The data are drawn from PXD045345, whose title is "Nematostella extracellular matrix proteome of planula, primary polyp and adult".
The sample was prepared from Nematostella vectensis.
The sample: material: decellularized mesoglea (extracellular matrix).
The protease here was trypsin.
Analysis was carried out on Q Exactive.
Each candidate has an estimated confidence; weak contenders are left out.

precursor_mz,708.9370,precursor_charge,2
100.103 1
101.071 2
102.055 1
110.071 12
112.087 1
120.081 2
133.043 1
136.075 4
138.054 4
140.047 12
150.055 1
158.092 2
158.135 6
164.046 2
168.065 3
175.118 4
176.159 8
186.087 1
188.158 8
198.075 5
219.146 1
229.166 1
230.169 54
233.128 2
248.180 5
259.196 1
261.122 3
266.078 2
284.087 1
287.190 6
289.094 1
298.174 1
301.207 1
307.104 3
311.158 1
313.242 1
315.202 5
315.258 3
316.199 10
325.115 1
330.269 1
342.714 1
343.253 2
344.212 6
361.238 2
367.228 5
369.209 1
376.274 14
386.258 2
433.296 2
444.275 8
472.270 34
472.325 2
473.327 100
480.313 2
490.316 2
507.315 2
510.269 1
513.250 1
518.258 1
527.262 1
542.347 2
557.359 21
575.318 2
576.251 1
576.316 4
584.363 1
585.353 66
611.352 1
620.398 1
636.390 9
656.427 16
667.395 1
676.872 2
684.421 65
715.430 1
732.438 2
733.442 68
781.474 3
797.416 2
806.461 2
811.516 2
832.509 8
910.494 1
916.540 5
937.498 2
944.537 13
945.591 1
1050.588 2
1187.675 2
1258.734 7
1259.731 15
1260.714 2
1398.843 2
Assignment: [TMT6plex]-GGQLVPYPK[TMT6plex] - 0.99
PTMs: a TMT 6/10/11-plex tag on the N-terminus and a TMT 6/10/11-plex tag on K9; Elemental formula: C61[13C]8H111N13[15N]2O16; Calculated monoisotopic mass: 1415.8542 Da; Precursor error: +3.7 ppm; Bonds covered: 8 of 8; Protein: Rho GTPase-activating protein 5 (NEMVEDRAFT_v1g240750, A7RUA5); Protein positions: 108-116; Organism: Nematostella vectensis; Order not shown by the fragments: none
Peaks accounted for:
Imm-Q	101.071
Imm-Y	136.075
internal GQ-CO	158.092
internal GQ	186.087
whole tag	230.169
internal PY-CO	233.128
a1	259.196
internal PY	261.122
b1	287.190
b2	344.212
y4 2+	367.228
y1	376.274
a3	444.275
b3	472.270
y2	473.327
a4	557.359
b4	585.353
y3	636.390
a5	656.427
b5-NH3	667.395
b5	684.421
y4-H2O	715.430
y4	733.442
b6	781.474
y5	832.509
a7	916.540
b7	944.537
y6	945.591